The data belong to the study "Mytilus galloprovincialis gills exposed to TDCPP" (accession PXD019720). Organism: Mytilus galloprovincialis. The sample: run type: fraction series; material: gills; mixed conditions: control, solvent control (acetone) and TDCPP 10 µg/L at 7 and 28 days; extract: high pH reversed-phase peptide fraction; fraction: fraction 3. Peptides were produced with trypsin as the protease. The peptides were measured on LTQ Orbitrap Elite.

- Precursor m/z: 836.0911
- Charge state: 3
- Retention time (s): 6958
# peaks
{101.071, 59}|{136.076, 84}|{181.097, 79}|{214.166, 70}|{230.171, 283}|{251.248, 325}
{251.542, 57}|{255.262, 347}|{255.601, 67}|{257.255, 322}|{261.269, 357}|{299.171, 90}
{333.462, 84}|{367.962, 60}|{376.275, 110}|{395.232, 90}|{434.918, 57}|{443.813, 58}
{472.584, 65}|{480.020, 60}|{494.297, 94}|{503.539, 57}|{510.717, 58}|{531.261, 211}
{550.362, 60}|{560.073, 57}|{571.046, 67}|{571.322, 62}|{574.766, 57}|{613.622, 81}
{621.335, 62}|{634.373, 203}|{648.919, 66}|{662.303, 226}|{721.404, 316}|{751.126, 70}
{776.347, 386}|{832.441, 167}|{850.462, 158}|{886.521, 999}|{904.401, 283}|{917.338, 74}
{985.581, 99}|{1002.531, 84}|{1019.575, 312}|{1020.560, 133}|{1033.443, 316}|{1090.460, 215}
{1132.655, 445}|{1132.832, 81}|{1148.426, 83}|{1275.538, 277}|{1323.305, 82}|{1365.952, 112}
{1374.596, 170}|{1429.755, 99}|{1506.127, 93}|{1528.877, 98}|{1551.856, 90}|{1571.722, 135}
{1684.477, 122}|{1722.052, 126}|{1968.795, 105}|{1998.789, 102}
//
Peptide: (tmt)-ADDMNQEGQGVIGLQSGSNK(tmt), 99%
Monoisotopic mass: 2505.2535 Da | Precursor error: -0.8 ppm | Explained intensity: 42% | Cleavages seen: 12 of 19 | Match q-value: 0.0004 | Organism: Mytilus galloprovincialis | Stretches of unproven order: A1-D3, Q9-G10, G13-Q15, G17-N19
Peak annotations: {"y1": 376.28, "y4": 634.37, "y5": 721.40, "y8": 1019.58, "y9": 1132.66, "b3": 531.26, "b4": 662.30, "b5": 776.35, "b6": 904.40, "b7": 1033.44, "b8": 1090.46, "b10": 1275.54, "b11": 1374.60, "y6-NH3": 832.44, "y8-NH3": 1002.53, "int GLQ": 299.17, "imm(Q)": 101.07, "intact tag": 230.17}